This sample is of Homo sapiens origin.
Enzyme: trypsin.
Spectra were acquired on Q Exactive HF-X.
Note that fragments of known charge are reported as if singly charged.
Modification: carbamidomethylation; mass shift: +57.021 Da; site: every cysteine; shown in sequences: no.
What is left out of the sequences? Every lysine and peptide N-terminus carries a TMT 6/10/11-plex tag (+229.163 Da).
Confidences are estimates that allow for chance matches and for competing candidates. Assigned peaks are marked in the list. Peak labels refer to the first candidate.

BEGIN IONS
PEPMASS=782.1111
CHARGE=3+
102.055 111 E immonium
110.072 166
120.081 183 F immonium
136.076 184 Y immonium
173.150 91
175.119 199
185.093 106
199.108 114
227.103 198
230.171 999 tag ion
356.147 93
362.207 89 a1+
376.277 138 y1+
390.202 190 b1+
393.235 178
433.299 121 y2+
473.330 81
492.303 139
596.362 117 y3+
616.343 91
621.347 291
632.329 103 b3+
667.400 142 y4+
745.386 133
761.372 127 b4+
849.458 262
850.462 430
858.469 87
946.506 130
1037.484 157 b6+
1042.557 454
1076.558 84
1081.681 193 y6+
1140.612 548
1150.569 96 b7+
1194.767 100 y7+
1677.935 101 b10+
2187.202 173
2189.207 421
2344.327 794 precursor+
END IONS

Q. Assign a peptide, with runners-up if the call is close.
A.
1. CLEEFELLGKAYGK (confidence 0.99)

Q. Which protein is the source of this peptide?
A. Eukaryotic translation initiation factor 3 subunit C-like protein (EIF3CL, B5ME19), residues 79 to 92; number of other genes with the same peptide: 1.

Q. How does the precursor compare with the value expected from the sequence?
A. Since the calculated m/z is 782.1112, the error works out to -0.1 ppm.